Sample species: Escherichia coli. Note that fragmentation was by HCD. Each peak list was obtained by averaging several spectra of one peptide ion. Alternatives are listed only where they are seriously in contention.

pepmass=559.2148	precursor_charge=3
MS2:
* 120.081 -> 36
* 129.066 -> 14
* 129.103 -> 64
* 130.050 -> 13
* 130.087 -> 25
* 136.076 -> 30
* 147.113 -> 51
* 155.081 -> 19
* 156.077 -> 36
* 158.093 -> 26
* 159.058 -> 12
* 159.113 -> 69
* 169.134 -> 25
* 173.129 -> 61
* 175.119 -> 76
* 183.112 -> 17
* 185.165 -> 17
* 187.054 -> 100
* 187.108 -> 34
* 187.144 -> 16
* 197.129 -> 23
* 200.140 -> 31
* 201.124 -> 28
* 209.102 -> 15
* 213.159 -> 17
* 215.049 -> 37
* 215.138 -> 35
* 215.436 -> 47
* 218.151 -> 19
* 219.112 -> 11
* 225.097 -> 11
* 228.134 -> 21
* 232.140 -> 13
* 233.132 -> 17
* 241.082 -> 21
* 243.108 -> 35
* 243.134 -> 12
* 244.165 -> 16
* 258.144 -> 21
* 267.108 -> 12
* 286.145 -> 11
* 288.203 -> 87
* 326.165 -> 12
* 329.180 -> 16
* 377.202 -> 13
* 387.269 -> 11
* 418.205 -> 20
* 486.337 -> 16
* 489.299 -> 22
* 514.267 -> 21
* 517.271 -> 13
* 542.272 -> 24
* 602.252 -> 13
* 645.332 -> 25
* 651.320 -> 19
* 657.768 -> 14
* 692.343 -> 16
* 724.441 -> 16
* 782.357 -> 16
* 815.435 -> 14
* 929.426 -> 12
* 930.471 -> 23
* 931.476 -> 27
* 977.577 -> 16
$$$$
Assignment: C(pyrocam)AEENC(cam)FMHHTEK
Estimated probability: 99%
Modified residues: cyclised carbamidomethylation on C1 and carbamidomethylation on C6; Monoisotopic mass: 1674.6225 Da; Intensity explained: 27%; Bond coverage: 8 of 12
Interpreted peaks:
147.113: y1
377.202: y3
514.267: y4
651.320: y5
326.165: y5 2+
782.357: y6
929.426: y7
602.252: y9 2+
215.049: b2
129.103: y1-H2O
130.087: y1-NH3
258.144: y2-H2O
657.768: y10-H2O 2+
187.054: a2
120.081: Imm-F